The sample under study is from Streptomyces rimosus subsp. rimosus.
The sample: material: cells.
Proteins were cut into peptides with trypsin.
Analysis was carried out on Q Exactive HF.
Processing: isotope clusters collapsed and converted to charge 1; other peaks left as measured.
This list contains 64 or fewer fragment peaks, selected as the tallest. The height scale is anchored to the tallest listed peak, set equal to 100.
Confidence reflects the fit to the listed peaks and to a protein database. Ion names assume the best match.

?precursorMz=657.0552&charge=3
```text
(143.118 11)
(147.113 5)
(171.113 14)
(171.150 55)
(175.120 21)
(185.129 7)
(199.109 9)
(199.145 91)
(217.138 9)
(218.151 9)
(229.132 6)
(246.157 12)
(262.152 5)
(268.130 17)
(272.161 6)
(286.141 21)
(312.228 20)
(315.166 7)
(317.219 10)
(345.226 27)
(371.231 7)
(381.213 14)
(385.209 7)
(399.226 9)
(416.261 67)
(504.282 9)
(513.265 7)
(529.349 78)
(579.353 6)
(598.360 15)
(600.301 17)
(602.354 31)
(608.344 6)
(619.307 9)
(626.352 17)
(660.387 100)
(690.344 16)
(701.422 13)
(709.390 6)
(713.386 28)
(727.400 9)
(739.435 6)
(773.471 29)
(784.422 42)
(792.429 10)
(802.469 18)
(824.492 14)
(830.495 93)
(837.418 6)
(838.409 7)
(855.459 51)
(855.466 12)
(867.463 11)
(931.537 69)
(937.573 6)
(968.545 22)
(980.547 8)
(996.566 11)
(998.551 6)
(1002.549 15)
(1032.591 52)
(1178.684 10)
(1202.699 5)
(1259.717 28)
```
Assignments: internal IG-CO = 143.12, internal IG = 171.11, a2 = 171.15, y1 = 175.12, internal LA = 185.13, internal PT = 199.11, b2 = 199.15, y2-NH3 = 229.13, y2 = 246.16, internal PTS-H2O = 268.13, internal GIT = 272.16, internal PTS = 286.14, b3 = 312.23, internal SIGG = 315.17, y3 = 345.23, internal LPTS = 399.23, y4 = 416.26, internal PTSIGG = 513.27, y5 = 529.35, b6-H2O = 579.35, y6 = 660.39, y7 = 773.47, b9 = 824.49, y8 = 830.50, y9 = 931.54, b10 = 937.57, y10 = 1032.59, b13-H2O = 1178.68, y12 = 1202.70, y13 = 1259.72
Sequence: VVLPTSIGGITTGLMLAVAR, 0.99
Mods: none
Molecular formula: C88H157N23O25S
Matched intensity: 66%
Backbone bonds with an ion: 15 of 19
Protein match: Phosphate transport system permease protein PstA (pstA, A0ABY3Z0I9)
Residues: 260-279
Measured neutral mass: 1968.144 Da
Stretches of unproven order: P4-I7